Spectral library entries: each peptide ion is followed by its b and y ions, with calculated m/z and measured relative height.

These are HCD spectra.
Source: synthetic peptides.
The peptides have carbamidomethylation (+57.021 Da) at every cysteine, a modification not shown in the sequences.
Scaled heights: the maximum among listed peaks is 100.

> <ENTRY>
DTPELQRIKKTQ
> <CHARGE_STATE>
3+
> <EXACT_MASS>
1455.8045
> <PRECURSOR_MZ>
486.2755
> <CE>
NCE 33
M/Z | Height | Ion
147.076 | 9 | y1
217.082 | 16 | b2
248.124 | 12 | y2
376.219 | 7 | y3
387.253 | 1 | y6++
451.283 | 5 | y7++
504.314 | 2 | y4
507.825 | 25 | y8++
572.346 | 29 | y9++
620.872 | 100 | y10++
901.558 | 1 | y7
1014.642 | 2 | y8
$$$$

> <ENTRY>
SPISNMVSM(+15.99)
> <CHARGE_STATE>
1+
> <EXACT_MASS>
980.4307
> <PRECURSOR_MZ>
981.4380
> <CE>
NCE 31
M/Z | Height | Ion
166.053 | 31 | y1
185.092 | 16 | b2
253.085 | 57 | y2
298.176 | 39 | b3
352.154 | 19 | y3
385.208 | 24 | b4
483.194 | 11 | y4
499.251 | 48 | b5
630.292 | 100 | b6
729.360 | 30 | b7
$$$$

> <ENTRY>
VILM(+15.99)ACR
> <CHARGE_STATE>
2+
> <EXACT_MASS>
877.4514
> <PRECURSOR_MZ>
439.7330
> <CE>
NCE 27
M/Z | Height | Ion
175.119 | 3 | y1
213.160 | 27 | b2
277.115 | 1 | y4++
326.244 | 3 | b3
333.657 | 27 | y5++
335.150 | 3 | y2
390.199 | 5 | y6++
406.187 | 18 | y3
553.222 | 31 | y4
666.306 | 100 | y5
779.390 | 11 | y6
$$$$